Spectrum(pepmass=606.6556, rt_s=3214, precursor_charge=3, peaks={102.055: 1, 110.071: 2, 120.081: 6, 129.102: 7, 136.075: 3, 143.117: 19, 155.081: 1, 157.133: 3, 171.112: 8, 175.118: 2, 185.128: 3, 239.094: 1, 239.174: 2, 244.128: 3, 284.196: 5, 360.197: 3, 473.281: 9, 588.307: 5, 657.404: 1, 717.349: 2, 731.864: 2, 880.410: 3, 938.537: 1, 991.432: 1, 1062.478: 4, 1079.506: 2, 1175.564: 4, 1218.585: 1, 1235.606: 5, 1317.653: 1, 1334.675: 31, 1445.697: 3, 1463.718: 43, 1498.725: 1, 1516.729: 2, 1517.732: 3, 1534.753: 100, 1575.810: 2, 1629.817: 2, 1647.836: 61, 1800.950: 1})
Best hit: GIIAEVRAQYEDIANR [very strong, 99%]
Mods: none
Precursor error: +1.0 ppm
Share of listed intensity explained: 91%
Bonds covered: 12 of 15
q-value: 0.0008
Taxon: Mus musculus
Neutral mass: 1816.945 Da
Residues the ladder does not order: G1-I2, A8-Q9, A14-N15
Annotated peaks: 1534.753 = y13, 1647.836 = y14, 1463.718 = y12, 1334.675 = y11, 143.117 = a2, 473.281 = y4, 171.112 = b2, 284.196 = b3, 1235.606 = y10, 588.307 = y5, 1062.478 = y9-NH3, 1445.697 = y12-H2O, 157.133 = int IA-CO, 136.075 = imm Y, 185.128 = int IA, 880.410 = y7, 1517.732 = y13-NH3, 360.197 = y3, 1516.729 = y13-H2O, 717.349 = y6, 1079.506 = y9, 175.118 = y1, 1629.817 = y14-H2O, 1317.653 = y11-NH3, 102.055 = imm E, 1218.585 = y10-NH3, 938.537 = b9

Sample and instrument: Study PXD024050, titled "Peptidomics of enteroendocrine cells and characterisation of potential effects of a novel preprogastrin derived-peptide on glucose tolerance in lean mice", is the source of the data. Derived from Mus musculus. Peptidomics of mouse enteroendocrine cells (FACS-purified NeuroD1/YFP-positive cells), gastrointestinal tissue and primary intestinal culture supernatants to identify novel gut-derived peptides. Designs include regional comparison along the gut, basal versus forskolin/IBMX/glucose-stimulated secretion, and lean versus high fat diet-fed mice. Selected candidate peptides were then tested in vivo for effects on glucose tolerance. Enzyme field: none; sample not digested. Measurements were performed with Q Exactive as the instrument.